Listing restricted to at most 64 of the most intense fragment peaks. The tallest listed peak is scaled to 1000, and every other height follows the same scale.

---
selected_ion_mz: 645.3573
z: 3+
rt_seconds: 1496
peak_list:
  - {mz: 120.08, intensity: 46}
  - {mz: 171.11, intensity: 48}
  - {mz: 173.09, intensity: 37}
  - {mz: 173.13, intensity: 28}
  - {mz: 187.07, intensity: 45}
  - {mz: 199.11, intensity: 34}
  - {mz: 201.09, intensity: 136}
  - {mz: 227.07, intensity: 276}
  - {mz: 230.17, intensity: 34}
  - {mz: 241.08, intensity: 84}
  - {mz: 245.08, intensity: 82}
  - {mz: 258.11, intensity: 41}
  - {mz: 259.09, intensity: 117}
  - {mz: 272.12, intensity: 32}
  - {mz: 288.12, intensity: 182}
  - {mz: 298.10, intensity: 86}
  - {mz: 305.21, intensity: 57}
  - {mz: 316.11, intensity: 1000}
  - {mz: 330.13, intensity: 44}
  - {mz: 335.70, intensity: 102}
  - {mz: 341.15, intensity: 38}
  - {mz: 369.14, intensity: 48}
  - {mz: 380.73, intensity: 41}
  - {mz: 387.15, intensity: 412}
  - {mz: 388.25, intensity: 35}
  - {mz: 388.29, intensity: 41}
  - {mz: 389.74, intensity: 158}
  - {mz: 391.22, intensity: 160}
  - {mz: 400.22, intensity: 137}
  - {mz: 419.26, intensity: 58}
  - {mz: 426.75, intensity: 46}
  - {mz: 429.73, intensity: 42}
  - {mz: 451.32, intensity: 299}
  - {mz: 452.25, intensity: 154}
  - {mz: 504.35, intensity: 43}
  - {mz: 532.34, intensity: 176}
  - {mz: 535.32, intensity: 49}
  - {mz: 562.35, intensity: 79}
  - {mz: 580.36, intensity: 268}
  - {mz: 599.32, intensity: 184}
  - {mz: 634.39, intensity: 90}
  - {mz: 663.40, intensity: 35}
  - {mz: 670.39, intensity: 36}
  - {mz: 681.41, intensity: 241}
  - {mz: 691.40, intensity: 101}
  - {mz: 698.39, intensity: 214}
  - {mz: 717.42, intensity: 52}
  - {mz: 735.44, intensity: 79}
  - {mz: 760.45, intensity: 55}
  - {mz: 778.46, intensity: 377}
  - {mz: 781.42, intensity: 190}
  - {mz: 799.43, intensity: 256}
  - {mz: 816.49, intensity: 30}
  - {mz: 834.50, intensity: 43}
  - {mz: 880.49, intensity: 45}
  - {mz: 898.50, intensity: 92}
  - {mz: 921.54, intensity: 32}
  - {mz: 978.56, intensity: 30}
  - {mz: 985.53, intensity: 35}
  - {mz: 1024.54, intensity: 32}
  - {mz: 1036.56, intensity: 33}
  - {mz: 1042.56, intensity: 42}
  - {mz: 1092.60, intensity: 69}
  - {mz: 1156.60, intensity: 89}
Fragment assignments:
| m/z | ion |
|---|---|
| 451.32 | y1 +K[TMTpro] |
| 580.36 | y2 +E |
| 681.41 | y3 +T |
| 778.46 | y4 +P |
| 389.74 | y4^2 |
| 1036.56 | y7 +SGN |
| 452.25 | b1 +[TMTpro]-M[Oxidation] |
| 599.32 | b2 +F |
| 698.39 | b3 +V |
| 799.43 | b4 +T |
| 898.50 | b5 +V |
| 985.53 | b6 +S |
| 1042.56 | b7 +G |
| 1156.60 | b8 +N |
| 562.35 | y2-18 |
| 663.40 | y3-18 |
| 760.45 | y4-18 |
| 380.73 | y4-18^2 |
| 535.32 | b2-64 |
| 634.39 | b3-64 |
| 735.44 | b4-64 |
| 781.42 | b4-18 |
| 834.50 | b5-64 |
| 880.49 | b5-18 |
| 921.54 | b6-64 |
| 978.56 | b7-64 |
| 1024.54 | b7-18 |
| 1092.60 | b8-64 |
| 670.39 | a3 |
| 171.11 | int(PT-28) |
| 199.11 | int(PT) |
| 120.08 | imm. F |
| 305.21 | whole tag |
Ranked matches: {"[TMTpro]-M[Oxidation]FVTVSGNPTEK[TMTpro]": "secure"}
Share of listed intensity explained: 49%; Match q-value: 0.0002; Source protein: LRP chaperone MESD (Mesd, Q9ERE7); Residues: 107-118; Protein's organism: Mus musculus; Observed mass: 1933.050 Da; Termini: one end was not made by the enzyme; Order taken from the database: none

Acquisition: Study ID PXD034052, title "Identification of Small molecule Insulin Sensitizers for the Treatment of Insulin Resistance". Sample organism: Mus musculus. The peptides result from digestion with trypsin. How were the spectra acquired? On Orbitrap Eclipse, using HCD.